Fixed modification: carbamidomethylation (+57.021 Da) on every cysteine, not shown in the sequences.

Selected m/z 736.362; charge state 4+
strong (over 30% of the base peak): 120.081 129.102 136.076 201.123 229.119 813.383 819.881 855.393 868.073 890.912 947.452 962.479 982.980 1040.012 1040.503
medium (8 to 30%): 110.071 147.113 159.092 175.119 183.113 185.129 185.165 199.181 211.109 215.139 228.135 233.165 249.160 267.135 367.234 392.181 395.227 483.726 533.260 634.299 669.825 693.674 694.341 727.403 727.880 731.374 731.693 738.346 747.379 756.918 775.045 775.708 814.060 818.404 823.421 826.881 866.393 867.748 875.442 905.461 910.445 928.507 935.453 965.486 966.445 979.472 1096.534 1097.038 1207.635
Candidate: EVIYDMLNALAAYHAPEEPERPEER (confidence 90%)
Mods: none; Formula: C129H196N34O43S; Matched intensity: 48%; Backbone bonds with an ion: 15 of 24; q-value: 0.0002; Protein: E3 ubiquitin-protein ligase HUWE1 (HUWE1, A0A8D3E9S1)
Matched peaks:
- 110.071: imm(H)
- 136.076: imm(Y)
- 175.119: y1
- 185.129: AL internal
- 201.123: a2
- 211.109: b2-H2O
- 228.135: LN internal
- 229.119: b2
- 392.181: IYD internal
- 634.299: y10++
- 669.825: y11++
- 693.674: y18+++
- 731.374: y19+++
- 738.346: y12++
- 775.045: y20+++
- 813.383: y21+++
- 819.881: y13++
- 855.393: y14++
- 867.748: y22+++
- 890.912: y15++
- 947.452: y16++
- 982.980: y17++
- 1040.012: y18++
- 1096.534: y19++
- 1097.038: y19++ M+1

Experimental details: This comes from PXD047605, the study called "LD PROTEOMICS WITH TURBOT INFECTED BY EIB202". In terms of species, the sample is from Scophthalmus maximus. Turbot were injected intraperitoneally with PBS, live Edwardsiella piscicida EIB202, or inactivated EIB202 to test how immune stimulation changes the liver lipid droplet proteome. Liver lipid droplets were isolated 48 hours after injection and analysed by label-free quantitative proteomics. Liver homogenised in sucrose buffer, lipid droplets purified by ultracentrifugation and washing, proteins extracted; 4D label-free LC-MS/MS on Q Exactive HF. Conditions of this sample: material: liver lipid droplets; time: 48 hours post-injection; treatment: PBS injection (control). Protease for the digest: trypsin. Measured on Q Exactive HF (HCD).